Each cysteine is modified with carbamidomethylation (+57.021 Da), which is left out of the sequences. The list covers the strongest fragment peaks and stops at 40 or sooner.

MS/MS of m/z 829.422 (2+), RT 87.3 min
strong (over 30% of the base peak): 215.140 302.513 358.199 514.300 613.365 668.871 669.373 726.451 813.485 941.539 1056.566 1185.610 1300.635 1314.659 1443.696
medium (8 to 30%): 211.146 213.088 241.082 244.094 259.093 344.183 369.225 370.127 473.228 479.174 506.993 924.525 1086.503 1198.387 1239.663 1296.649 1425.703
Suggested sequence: TLEEEDQSIVRPLE - 0.99
Modified residues: none
Chemical formula: C70H116N18O28
Share of listed intensity explained: 80%
Cleavages seen: 10 of 13
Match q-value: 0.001
Protein's organism: Homo sapiens
Termini: one end was not made by the enzyme
Order not shown by the fragments: T1-L2, P12-E14
Peak labels: y4 = 514.300 | y7 = 813.485 | b2 = 215.140 | y12 = 1443.696 | y9 = 1056.566 | y11 = 1314.659 | y5 = 613.365 | y3 = 358.199 | y10 = 1185.610 | y8 = 941.539 | b11 = 1300.635 | y6 = 726.451 | b3 = 344.183 | y8-NH3 = 924.525 | int. EE-H2O = 241.082 | b4 = 473.228 | y12-H2O = 1425.703 | int. PL = 211.146 | y11-H2O = 1296.649 | int. EE = 259.093 | int. DQ = 244.094

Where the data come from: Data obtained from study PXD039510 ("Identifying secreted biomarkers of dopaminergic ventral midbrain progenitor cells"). The sample is from Homo sapiens. Protein digestion was performed with trypsin. The method of fragmentation was HCD.